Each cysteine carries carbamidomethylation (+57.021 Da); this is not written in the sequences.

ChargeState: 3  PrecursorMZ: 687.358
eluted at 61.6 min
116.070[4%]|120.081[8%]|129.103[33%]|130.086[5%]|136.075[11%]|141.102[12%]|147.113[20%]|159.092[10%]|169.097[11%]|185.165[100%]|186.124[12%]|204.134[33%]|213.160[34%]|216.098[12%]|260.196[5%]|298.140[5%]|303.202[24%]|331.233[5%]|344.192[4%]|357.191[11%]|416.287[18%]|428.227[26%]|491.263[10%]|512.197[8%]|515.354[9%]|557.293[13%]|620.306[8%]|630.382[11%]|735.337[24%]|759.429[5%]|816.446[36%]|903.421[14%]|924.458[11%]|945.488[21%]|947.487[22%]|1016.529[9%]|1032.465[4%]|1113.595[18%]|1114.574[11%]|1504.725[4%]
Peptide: LVSQKFEDPAEGEDVLVGK [firm, 99%]
Modifications: none
Calculated monoisotopic mass: 2059.0474 Da
Cleavages seen: 13 of 18
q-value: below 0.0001
Measured neutral mass: 2059.052 Da
Annotation:
120.081	immonium F
129.103	y1-H2O+
130.086	y1-NH3+
141.102	internal PA-CO
147.113	y1+
169.097	internal PA
185.165	a2+
186.124	y2-H2O+
204.134	y2+
213.160	b2+
216.098	internal SQ
298.140	internal PAE
303.202	y3+
344.192	internal SQK
416.287	y4+
491.263	internal SQKF
515.354	y5+
557.293	y11++
630.382	y6+
759.429	y7+
816.446	y8+
924.458	y17++
945.488	y9+
947.487	b8+
1016.529	y10+
1504.725	y14+

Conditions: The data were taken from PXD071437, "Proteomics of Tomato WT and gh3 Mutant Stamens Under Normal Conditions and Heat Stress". Organism(s): Solanum lycopersicum. Cleavage enzyme: trypsin. The instrument in this experiment was Q Exactive.